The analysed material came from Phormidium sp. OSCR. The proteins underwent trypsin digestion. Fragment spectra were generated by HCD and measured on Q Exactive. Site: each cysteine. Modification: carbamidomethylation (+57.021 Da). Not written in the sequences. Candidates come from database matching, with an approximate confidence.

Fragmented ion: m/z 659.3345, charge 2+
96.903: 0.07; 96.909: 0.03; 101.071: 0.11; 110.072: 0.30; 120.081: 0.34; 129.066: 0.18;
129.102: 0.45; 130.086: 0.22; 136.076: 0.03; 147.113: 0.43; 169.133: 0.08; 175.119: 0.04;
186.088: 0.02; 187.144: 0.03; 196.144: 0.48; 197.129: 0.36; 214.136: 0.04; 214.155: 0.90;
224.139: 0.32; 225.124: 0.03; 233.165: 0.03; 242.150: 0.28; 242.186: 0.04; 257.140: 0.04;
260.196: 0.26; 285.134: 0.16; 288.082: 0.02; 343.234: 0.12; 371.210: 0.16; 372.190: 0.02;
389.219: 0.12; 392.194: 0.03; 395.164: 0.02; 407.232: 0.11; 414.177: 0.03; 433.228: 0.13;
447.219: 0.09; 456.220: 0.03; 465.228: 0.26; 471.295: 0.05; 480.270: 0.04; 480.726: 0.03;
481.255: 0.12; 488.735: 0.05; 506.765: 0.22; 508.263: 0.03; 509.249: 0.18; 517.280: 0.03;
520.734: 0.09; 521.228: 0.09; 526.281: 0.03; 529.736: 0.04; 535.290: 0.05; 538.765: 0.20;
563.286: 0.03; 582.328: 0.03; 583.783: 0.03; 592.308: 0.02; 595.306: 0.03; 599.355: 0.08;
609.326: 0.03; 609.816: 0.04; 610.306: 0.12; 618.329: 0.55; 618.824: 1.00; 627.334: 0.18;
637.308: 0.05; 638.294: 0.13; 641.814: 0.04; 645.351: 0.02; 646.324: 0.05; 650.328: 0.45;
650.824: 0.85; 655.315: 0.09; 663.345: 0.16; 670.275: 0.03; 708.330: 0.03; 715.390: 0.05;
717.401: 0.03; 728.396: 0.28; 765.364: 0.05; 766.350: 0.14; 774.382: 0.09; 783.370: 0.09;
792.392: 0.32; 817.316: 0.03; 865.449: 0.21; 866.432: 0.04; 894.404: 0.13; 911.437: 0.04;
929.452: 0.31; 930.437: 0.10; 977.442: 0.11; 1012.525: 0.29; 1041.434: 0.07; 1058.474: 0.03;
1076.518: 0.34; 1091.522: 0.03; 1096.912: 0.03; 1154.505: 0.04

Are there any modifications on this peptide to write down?
Yes, this peptide carries oxidation on M8.

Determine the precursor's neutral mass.
It is 1316.654 Da, since (m/z − 1.00728) × 2 gives that value.

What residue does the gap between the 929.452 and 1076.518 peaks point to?
Between the peaks lies a gap of 147.066, matching phenylalanine (F), for which the residue mass is 147.068.

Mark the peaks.
* 101.07 = a1
* 110.07 = immonium H
* 120.08 = immonium F
* 129.10 = y1-H2O
* 130.09 = y1-NH3
* 147.11 = y1
* 214.16 = a2
* 224.14 = b2-H2O
* 225.12 = b2-NH3
* 242.15 = b2
* 242.19 = y2-H2O
* 257.14 = internal-FH-CO
* 260.20 = y2
* 285.13 = internal-FH
* 343.23 = y3-CH4SO
* 371.21 = b3-H2O
* 372.19 = b3-NH3
* 389.22 = b3
* 392.19 = b6^2+
* 395.16 = internal-HEQ
* 407.23 = y3
* 414.18 = internal-FHE
* 433.23 = y7-CH4SO^2+
* 447.22 = b7-H2O^2+
* 456.22 = b7^2+
* 465.23 = y7^2+
* 471.30 = y4-CH4SO
* 506.77 = y8-CH4SO^2+
* 508.26 = b4-H2O
* 509.25 = b4-NH3
* 517.28 = y4-H2O
* 520.73 = b8-H2O^2+
* 521.23 = b8-NH3^2+
* 526.28 = b4
* 529.74 = b8^2+
* 535.29 = y4
* 538.77 = y8^2+
* 595.31 = y9^2+
* 599.36 = y5-CH4SO
* 627.33 = p-CH4SO^2+
* 637.31 = b5-H2O
* 638.29 = b5-NH3
* 646.32 = y5-NH3
* 650.33 = p-H2O^2+
* 650.82 = p-NH3^2+
* 655.32 = b5
* 663.35 = y5
* 728.40 = y6-CH4SO
* 765.36 = b6-H2O
* 766.35 = b6-NH3
* 774.38 = y6-H2O
* 783.37 = b6
* 792.39 = y6
* 865.45 = y7-CH4SO
* 894.40 = b7-NH3
* 911.44 = b7
* 929.45 = y7
* 1012.53 = y8-CH4SO
* 1041.43 = b8-NH3
* 1058.47 = b8
* 1076.52 = y8

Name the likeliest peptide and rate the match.
  QIFHEQQM[Oxidation]LK (almost certain, 99%)

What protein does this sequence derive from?
Phycobilisome rod-core linker polypeptide CpcG (NIES30_02950, A0A1U7JB82, Phormidium tenue), residues 57 to 66.

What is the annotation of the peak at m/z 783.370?
The peak at m/z 783.370 is the ion b6, which here means the first 6 residues (QIFHEQ), charge 1+.

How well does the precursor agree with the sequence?
The m/z calculates to 659.3346, so the error is -0.2 ppm.